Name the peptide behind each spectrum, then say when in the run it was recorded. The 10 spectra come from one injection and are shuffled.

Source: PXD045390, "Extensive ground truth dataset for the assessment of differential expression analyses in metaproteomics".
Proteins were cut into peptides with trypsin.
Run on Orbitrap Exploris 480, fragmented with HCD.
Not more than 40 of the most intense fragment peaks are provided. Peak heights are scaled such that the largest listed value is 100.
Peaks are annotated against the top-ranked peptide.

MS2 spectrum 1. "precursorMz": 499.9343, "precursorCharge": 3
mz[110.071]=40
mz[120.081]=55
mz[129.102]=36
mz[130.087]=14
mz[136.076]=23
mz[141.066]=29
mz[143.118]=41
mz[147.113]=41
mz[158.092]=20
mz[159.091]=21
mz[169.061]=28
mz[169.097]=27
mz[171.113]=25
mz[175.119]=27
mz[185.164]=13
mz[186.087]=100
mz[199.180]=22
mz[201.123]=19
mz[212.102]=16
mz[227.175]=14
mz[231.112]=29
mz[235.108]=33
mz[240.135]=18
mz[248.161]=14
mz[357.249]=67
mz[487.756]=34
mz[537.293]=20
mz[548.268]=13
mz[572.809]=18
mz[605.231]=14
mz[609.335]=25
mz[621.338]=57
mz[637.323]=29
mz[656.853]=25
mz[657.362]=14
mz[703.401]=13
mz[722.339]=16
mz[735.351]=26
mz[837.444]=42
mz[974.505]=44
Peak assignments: 175.12 y1 +R, 609.34 y5, 837.44 y7 +DL, 974.51 y8 +H, 487.76 y8 2+, 537.29 y9 2+ +V, 572.81 y10 2+ +A, 621.34 y11 2+ +P, 656.85 y12 2+ +A, 186.09 b2 +AN, 169.06 b2-NH3, 158.09 a2, 143.12 int(AV-CO), 169.10 int(AP), 171.11 int(AV), 201.12 int(LS), 235.11 int(SF), 240.14 int(APA), 110.07 imm(H), 120.08 imm(F)
Call: ANAPAVHDLSFSIR (prob. 99%)
RT (min): 75.6

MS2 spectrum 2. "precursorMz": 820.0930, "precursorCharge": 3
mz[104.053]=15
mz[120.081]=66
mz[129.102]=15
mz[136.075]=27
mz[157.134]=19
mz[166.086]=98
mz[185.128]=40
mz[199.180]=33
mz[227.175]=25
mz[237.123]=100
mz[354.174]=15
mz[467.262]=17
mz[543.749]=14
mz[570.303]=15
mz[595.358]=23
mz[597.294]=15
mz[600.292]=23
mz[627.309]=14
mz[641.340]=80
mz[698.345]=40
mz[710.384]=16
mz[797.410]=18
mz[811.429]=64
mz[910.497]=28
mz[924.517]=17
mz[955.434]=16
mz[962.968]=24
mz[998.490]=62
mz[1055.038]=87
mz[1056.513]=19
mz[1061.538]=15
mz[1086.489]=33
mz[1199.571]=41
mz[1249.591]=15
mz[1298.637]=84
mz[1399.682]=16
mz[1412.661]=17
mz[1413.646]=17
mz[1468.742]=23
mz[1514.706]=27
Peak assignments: 166.09 y1 +F, 237.12 y2 +A, 570.30 b5, 641.34 b6 +A, 955.43 b9 +PGC[+57.0215], 1086.49 b10 +M, 543.75 b10 2+, 1199.57 b11 +L, 600.29 b11 2+, 1298.64 b12 +V, 1399.68 b13 +T, 1514.71 b14 +D, 962.97 b18 2+, 998.49 b19 2+ +A, 1055.04 b20 2+ +L, 157.13 int(AI-CO), 185.13 int(AI), 199.18 int(LI-CO), 227.18 int(LI), 354.17 int(PNAA), 467.26 int(PNAAL), 104.05 imm(M), 120.08 imm(F)
Call: FAITHAPGC[+57.0215]MLVTDKPNAALIAF (prob. 99%)
RT (min): 116.7

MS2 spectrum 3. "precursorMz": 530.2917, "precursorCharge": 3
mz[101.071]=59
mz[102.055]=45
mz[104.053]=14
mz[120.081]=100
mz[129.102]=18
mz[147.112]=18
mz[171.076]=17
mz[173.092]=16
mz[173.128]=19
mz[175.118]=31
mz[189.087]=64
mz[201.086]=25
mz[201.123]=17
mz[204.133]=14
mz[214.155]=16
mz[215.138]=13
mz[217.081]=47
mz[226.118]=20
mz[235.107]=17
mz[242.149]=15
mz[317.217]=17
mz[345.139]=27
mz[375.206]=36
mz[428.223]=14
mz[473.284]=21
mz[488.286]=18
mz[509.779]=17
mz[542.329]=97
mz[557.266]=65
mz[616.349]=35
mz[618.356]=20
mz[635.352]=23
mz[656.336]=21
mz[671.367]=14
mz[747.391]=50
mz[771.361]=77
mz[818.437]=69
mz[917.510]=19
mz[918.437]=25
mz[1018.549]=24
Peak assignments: 175.12 y1 +R, 618.36 y5, 747.39 y6 +E, 818.44 y7 +A, 917.51 y8 +V, 1018.55 y9 +T, 509.78 y9 2+, 217.08 b2 +SE, 345.14 b3 +Q, 189.09 a2, 101.07 imm(Q), 102.06 imm(E)
Call: SEQLLTVAESLKDR (prob. 99%)
Another precursor seems to contribute: DRGVEVDFEPQLGK/3 at m/z 530.27, with 147.11 y1, 204.13 y2, 317.22 y3, 428.22 b4, 542.33 y5, 557.27 b5, 656.34 b6, 671.37 y6, 771.36 b7
RT (min): 80.6

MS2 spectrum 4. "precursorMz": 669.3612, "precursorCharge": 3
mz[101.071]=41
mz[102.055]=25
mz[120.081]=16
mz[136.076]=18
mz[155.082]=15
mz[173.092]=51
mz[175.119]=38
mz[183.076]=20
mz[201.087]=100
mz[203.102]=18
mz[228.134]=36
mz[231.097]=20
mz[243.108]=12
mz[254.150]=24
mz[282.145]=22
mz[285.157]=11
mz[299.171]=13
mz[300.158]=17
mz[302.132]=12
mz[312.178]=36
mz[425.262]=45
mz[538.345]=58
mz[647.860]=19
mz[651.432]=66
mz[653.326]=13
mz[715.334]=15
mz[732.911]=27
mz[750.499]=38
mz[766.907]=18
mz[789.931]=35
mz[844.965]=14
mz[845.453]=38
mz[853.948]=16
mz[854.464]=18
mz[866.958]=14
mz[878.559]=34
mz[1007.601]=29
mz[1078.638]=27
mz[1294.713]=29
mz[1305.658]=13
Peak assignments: 175.12 y1 +R, 312.18 y2 +H, 425.26 y3 +L, 538.35 y4 +L, 651.43 y5 +I, 750.50 y6 +V, 878.56 y7 +Q, 1007.60 y8 +E, 1078.64 y9 +A, 1294.71 y11 +SE, 647.86 y11 2+, 732.91 y13 2+ +GL, 789.93 y14 2+ +N, 201.09 b2 +EA, 300.16 b3 +V, 844.97 y15-H2O 2+, 845.45 y15-NH3 2+, 183.08 b2-H2O, 282.15 b3-H2O, 102.06 a1, 173.09 a2, 228.13 int(VQ), 243.11 int(QN), 285.16 int(NGL), 299.17 int(AVQ), 101.07 imm(Q)
Call: EAVQNGLSEAEQVILLHR (prob. 99%)
RT (min): 103.4

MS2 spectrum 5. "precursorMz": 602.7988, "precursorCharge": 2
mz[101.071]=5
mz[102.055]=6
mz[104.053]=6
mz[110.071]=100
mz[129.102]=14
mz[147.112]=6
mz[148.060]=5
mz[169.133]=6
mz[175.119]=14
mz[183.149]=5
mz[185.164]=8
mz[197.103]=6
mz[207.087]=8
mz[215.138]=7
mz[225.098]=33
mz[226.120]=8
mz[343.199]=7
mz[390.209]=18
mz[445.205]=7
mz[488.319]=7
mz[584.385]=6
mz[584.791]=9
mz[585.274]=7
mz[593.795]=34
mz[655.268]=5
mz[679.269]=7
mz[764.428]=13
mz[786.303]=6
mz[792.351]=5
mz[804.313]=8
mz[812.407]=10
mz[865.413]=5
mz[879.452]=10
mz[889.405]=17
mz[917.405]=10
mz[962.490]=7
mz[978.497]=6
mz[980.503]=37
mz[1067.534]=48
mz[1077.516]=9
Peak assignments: 175.12 y1 +R, 488.32 y4 +LLS, 764.43 y6 +FE, 879.45 y7 +D, 980.50 y8 +T, 1067.53 y9 +S, 225.10 b2 +HS, 962.49 y8-H2O, 207.09 b2-H2O, 197.10 a2, 593.80 p-H2O 2+, 102.06 imm(E), 110.07 imm(H)
Call: HSTDFELLSR (prob. 99%)
RT (min): 64.0

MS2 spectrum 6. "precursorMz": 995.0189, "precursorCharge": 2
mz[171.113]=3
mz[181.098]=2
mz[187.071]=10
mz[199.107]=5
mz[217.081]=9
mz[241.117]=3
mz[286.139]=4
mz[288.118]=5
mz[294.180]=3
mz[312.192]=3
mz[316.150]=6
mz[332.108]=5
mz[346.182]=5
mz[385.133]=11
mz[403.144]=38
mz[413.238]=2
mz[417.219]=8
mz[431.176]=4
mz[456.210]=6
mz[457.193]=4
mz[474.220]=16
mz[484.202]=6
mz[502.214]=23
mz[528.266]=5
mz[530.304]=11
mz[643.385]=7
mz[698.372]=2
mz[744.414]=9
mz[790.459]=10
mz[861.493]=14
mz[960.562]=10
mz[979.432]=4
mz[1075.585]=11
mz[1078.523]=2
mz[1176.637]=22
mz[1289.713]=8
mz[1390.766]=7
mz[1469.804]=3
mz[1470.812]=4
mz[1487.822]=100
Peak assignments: 346.18 y3 +GNR, 417.22 y4 +A, 530.30 y5 +L, 643.39 y6 +I, 790.46 y7 +F, 861.49 y8 +A, 960.56 y9 +V, 1075.59 y10 +D, 1176.64 y11 +T, 1289.71 y12 +L, 1390.77 y13 +T, 1487.82 y14 +P, 744.41 y14 2+, 187.07 b2 +AD, 288.12 b3 +T, 403.14 b4 +D, 502.21 b5 +V, 1469.80 y14-H2O, 385.13 b4-H2O, 484.20 b5-H2O, 474.22 a5, 171.11 int(VA), 181.10 int(PT-H2O), 199.11 int(PT), 217.08 int(DT), 286.14 int(DVA), 294.18 int(PTL-H2O), 312.19 int(PTL), 316.15 int(TDV), 332.11 int(DTD), 413.24 int(PTLT), 431.18 int(DTDV), 528.27 int(PTLTD), 1470.81 y14-H2O M+1
Call: ADTDVPTLTDVAFILAGNR (prob. 99%)
RT (min): 126.2

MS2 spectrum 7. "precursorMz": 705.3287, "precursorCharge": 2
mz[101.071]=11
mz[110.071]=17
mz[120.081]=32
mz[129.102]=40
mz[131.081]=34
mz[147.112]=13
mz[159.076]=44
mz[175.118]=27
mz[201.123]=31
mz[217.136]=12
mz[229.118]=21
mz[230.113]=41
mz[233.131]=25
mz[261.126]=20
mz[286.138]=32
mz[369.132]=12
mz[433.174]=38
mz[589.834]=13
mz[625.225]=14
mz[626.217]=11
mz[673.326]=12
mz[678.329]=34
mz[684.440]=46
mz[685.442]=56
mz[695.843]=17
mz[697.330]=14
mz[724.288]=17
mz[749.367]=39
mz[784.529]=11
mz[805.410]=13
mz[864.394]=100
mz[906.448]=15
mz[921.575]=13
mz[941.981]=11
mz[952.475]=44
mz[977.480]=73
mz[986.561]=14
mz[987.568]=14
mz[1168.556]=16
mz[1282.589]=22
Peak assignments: 175.12 y1 +R, 678.33 y6, 749.37 y7 +A, 864.39 y8 +D, 977.48 y9 +I, 286.14 b3 +GDI, 433.17 b4 +M[+15.9949], 673.33 p-CH4SO 2+, 120.08 imm(F)
Call: GDIM[+15.9949]IDAGNANFR (prob. 99%)
RT (min): 75.1

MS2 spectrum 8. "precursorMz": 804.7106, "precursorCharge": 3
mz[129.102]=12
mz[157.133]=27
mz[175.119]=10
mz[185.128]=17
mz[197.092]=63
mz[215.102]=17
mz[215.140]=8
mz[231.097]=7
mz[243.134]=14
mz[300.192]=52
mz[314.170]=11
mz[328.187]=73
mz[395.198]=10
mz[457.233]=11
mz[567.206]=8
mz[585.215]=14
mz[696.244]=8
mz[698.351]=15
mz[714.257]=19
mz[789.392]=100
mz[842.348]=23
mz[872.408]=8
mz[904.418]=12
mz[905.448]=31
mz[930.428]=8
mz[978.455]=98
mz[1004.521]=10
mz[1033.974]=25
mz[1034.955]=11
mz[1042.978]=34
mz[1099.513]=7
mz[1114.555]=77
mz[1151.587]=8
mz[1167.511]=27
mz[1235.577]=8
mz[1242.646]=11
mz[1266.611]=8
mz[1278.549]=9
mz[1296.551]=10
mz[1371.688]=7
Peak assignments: 175.12 y1 +R, 789.39 y7, 395.20 y7 2+, 904.42 y8 +D, 1114.56 y10 +PL, 1242.65 y11 +K, 1371.69 y12 +E, 872.41 y15 2+ +DQE, 978.46 y17 2+ +PD, 1042.98 y18 2+ +E, 1099.51 y19 2+ +I, 215.10 b2 +[+42.0106]-TA, 328.19 b3 +I, 457.23 b4 +E, 1033.97 y18-H2O 2+, 197.09 b2-H2O, 300.19 a3, 157.13 int(AI-CO), 185.13 int(AI), 215.14 int(IE-CO), 243.13 int(IE), 314.17 int(AIE), 585.22 int(PDDQE), 714.26 int(PDDQEE)
Call: [+42.0106]-TAIEPDDQEEKPLDPAMESVR (prob. 99%)
Another precursor seems to contribute: TELDFVTPTGATAMR/2 at m/z 805.40, with 231.10 b2, 905.45 y9, 1004.52 y10, 1151.59 y11, 1266.61 y12
RT (min): 95.3

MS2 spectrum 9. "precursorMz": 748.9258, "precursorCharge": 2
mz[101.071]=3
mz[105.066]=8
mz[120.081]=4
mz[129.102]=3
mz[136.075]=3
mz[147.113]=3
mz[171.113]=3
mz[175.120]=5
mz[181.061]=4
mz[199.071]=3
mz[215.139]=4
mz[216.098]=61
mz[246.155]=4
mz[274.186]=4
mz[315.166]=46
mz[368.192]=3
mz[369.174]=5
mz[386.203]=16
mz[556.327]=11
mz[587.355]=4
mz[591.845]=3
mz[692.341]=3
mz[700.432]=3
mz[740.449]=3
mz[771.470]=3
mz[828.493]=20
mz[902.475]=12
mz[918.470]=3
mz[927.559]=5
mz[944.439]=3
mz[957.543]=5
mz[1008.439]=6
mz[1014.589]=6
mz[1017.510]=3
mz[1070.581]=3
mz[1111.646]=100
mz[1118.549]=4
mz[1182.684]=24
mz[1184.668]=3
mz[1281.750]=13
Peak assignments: 175.12 y1 +R, 246.16 y2 +A, 587.36 y5 +LVE, 700.43 y6 +L, 771.47 y7 +A, 828.49 y8 +G, 927.56 y9 +V, 1014.59 y10 +S, 1111.65 y11 +P, 556.33 y11 2+, 1182.68 y12 +A, 591.85 y12 2+, 1281.75 y13 +V, 216.10 b2 +SQ, 315.17 b3 +V, 386.20 b4 +A, 199.07 b2-NH3, 368.19 b4-H2O, 369.17 b4-NH3, 171.11 int(VA), 101.07 imm(Q)
Call: SQVAPSVGALLVEAR (prob. 99%)
RT (min): 98.2

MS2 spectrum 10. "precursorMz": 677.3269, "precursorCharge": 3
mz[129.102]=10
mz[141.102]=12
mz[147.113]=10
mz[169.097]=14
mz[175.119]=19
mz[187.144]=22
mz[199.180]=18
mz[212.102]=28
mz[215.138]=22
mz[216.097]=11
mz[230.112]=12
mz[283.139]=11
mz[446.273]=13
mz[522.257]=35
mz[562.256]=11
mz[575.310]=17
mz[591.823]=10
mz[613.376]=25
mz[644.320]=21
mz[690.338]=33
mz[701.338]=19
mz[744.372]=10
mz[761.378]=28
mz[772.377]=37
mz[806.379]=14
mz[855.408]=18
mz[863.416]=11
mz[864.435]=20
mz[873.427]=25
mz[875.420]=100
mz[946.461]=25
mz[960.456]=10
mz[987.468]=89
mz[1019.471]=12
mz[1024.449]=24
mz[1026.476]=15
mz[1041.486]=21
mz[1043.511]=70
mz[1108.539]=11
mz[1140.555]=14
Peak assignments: 175.12 y1 +R, 446.27 y4 +GTI, 575.31 y5 +E, 690.34 y6 +D, 761.38 y7 +A, 875.42 y8 +N, 946.46 y9 +A, 1043.51 y10 +P, 522.26 y10 2+, 644.32 b5, 701.34 b6 +G, 772.38 b7 +A, 873.43 b8 +T, 987.47 b9 +N, 1026.48 y10-NH3, 855.41 b8-H2O, 141.10 int(PA-CO), 169.10 int(PA), 187.14 int(TI-CO), 212.10 int(NP), 215.14 int(TI), 216.10 int(TN), 230.11 int(GAT), 283.14 int(NPA)
Call: NREIMGATNPANADEGTIR (prob. 99%)
RT (min): 56.7